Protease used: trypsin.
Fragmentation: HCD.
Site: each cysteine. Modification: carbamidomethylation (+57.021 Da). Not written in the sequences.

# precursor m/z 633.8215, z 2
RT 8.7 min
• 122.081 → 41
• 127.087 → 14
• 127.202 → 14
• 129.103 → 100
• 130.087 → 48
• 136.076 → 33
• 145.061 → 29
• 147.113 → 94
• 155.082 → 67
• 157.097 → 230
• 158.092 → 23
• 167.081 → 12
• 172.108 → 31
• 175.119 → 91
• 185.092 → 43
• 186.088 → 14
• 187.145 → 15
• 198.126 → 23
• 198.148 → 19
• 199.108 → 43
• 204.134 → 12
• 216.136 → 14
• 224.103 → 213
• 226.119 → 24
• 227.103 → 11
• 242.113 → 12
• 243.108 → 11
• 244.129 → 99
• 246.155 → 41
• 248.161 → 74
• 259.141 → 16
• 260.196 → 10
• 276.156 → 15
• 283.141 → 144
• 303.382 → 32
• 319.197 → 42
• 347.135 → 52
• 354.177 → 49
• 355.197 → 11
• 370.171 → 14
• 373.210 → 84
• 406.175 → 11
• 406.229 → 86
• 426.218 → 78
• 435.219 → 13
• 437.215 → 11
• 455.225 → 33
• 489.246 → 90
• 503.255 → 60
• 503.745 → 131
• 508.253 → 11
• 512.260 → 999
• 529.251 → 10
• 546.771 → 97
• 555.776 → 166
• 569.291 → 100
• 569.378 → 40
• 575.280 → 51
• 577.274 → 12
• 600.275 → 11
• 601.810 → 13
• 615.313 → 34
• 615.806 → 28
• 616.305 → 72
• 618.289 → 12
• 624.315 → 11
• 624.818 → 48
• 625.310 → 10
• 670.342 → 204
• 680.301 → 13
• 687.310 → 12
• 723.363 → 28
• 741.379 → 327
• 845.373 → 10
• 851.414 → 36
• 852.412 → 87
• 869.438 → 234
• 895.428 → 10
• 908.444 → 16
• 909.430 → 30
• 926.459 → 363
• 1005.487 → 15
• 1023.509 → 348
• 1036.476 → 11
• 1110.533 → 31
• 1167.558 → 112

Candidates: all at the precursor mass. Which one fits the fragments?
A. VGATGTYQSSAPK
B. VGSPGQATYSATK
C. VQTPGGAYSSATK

Chosen: B (VGSPGQATYSATK). The number of matched b and y ions is 5 for A, 16 for B and 5 for C.

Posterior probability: 99%
Fragment ions: 127.087 [internal PG-CO] | 129.103 [a2+] | 130.087 [y1-NH3+] | 136.076 [Imm-Y] | 145.061 [internal GS] | 147.113 [y1+] | 155.082 [internal PG] | 157.097 [b2+] | 158.092 [internal GQ-CO] | 167.081 [internal SP-H2O] | 185.092 [internal SP] | 186.088 [internal GQ] | 216.136 [a3+] | 224.103 [internal GSP-H2O] | 226.119 [b3-H2O+] | 242.113 [internal GSP] | 244.129 [b3+] | 248.161 [y2+] | 283.141 [internal PGQ] | 319.197 [y3+] | 354.177 [internal PGQA] | 370.171 [internal SPGQ] | 406.229 [y4+] | 426.218 [y8-H2O++] | 435.219 [y8++] | 455.225 [internal PGQAT] | 503.255 [y10-H2O++] | 503.745 [y10-NH3++] | 508.253 [b6-H2O+] | 512.260 [y10++] | 546.771 [y11-H2O++] | 555.776 [y11++] | 569.291 [y5+] | 575.280 [y12-H2O++] | 618.289 [internal PGQATY] | 624.818 [precursor-H2O++] | 625.310 [precursor-NH3++] | 670.342 [y6+] | 723.363 [y7-H2O+] | 741.379 [y7+] | 852.412 [y8-NH3+] | 869.438 [y8+] | 908.444 [y9-H2O+] | 909.430 [y9-NH3+] | 926.459 [y9+] | 1023.509 [y10+] | 1167.558 [y12+]